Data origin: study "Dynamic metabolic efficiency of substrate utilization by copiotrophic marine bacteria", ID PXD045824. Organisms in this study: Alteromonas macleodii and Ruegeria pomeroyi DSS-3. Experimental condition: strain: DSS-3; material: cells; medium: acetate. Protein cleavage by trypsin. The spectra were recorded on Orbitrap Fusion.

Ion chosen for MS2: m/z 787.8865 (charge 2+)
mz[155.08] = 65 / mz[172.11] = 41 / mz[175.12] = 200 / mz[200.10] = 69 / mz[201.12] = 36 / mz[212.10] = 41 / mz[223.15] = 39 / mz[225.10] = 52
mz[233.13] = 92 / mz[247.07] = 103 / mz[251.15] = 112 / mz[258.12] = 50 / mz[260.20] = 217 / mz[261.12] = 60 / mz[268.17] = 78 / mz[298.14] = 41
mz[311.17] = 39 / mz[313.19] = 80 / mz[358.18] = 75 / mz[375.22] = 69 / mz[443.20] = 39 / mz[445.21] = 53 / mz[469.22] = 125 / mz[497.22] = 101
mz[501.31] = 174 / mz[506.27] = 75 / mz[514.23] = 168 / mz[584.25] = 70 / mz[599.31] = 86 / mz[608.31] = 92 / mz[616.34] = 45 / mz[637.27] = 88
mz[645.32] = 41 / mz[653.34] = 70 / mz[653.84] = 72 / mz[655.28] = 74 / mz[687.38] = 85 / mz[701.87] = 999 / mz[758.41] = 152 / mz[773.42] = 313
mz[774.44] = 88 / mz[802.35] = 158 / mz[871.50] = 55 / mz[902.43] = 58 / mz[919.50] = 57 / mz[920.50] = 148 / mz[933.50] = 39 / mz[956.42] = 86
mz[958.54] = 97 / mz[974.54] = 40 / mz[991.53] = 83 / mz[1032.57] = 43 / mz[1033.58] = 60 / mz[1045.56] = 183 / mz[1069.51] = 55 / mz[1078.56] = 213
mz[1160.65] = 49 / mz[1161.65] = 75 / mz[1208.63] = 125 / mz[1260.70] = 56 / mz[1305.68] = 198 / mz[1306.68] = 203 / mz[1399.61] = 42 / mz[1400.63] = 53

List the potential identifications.
MDLHSAFPGIMDLK
Est. probability: 99%

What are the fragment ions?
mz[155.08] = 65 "?" / mz[172.11] = 41 "?" / mz[175.12] = 200 "?" / mz[200.10] = 69 "?" / mz[201.12] = 36 "?" / mz[212.10] = 41 "?" / mz[223.15] = 39 "?" / mz[225.10] = 52 "?"
mz[233.13] = 92 "?" / mz[247.07] = 103 "b2" / mz[251.15] = 112 "?" / mz[258.12] = 50 "?" / mz[260.20] = 217 "y2" / mz[261.12] = 60 "?" / mz[268.17] = 78 "?" / mz[298.14] = 41 "?"
mz[311.17] = 39 "?" / mz[313.19] = 80 "?" / mz[358.18] = 75 "?" / mz[375.22] = 69 "y3" / mz[443.20] = 39 "internal-HSAF" / mz[445.21] = 53 "?" / mz[469.22] = 125 "a4" / mz[497.22] = 101 "b4"
mz[501.31] = 174 "?" / mz[506.27] = 75 "y4" / mz[514.23] = 168 "internal-PGIMD" / mz[584.25] = 70 "b5" / mz[599.31] = 86 "y11-H2O^2" / mz[608.31] = 92 "y11^2" / mz[616.34] = 45 "?" / mz[637.27] = 88 "b6-H2O"
mz[645.32] = 41 "?" / mz[653.34] = 70 "?" / mz[653.84] = 72 "?" / mz[655.28] = 74 "b6" / mz[687.38] = 85 "?" / mz[701.87] = 999 "?" / mz[758.41] = 152 "?" / mz[773.42] = 313 "y7"
mz[774.44] = 88 "?" / mz[802.35] = 158 "b7" / mz[871.50] = 55 "?" / mz[902.43] = 58 "?" / mz[919.50] = 57 "?" / mz[920.50] = 148 "y8" / mz[933.50] = 39 "?" / mz[956.42] = 86 "b9"
mz[958.54] = 97 "?" / mz[974.54] = 40 "?" / mz[991.53] = 83 "y9" / mz[1032.57] = 43 "?" / mz[1033.58] = 60 "?" / mz[1045.56] = 183 "?" / mz[1069.51] = 55 "b10" / mz[1078.56] = 213 "y10"
mz[1160.65] = 49 "?" / mz[1161.65] = 75 "?" / mz[1208.63] = 125 "?" / mz[1260.70] = 56 "?" / mz[1305.68] = 198 "?" / mz[1306.68] = 203 "?" / mz[1399.61] = 42 "?" / mz[1400.63] = 53 "?"
Probable second peptide in the scan: GLPPYSSLAADLAAAR [z=2] - y1 (175.12); b3 (268.17); y5 (501.31); y6 (616.34); y7 (687.38); y8 (758.41); y9 (871.50); y11 (1045.56); y12 (1208.63); y13 (1305.68)